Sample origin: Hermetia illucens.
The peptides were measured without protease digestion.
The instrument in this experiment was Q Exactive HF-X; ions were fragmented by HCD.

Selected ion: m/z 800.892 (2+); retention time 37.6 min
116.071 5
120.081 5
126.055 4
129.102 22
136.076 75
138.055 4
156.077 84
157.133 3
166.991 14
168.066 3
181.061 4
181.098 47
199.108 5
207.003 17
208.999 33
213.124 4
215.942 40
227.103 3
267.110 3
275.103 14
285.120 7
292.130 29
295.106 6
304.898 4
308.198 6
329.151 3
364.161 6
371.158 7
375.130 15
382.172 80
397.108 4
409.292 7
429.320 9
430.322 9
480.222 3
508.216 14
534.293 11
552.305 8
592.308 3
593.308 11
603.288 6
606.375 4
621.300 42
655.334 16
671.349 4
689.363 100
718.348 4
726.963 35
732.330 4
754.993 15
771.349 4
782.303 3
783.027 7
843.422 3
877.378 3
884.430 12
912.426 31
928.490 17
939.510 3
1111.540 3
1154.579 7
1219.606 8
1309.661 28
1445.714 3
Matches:
1. YQPTGDHIPPIPEH, confident
PTMs: none | Matched intensity: 65% | Bond coverage: 8 of 13 | Protein's organism: Hermetia illucens | Measured neutral mass: 1599.769 Da
Fragment assignments: [(156.08, "y1"), (285.12, "y2"), (382.17, "y3"), (592.31, "y5"), (689.36, "y6"), (939.51, "y8"), (1111.54, "y10"), (1309.66, "y12"), (655.33, "y12²⁺"), (292.13, "b2"), (912.43, "b8"), (1219.61, "b11"), (1445.71, "b13"), (267.11, "y2-H2O"), (364.16, "y3-H2O"), (671.35, "y6-H2O"), (275.10, "b2-NH3"), (782.30, "b7-NH3"), (884.43, "a8"), (181.10, "int(PT-H2O)"), (199.11, "int(PT)"), (227.10, "int(PE)"), (308.20, "int(IPP)"), (371.16, "int(PTGD)"), (508.22, "int(PTGDH)"), (534.29, "int(PPIPE)"), (621.30, "int(PTGDHI)"), (136.08, "Y immonium")]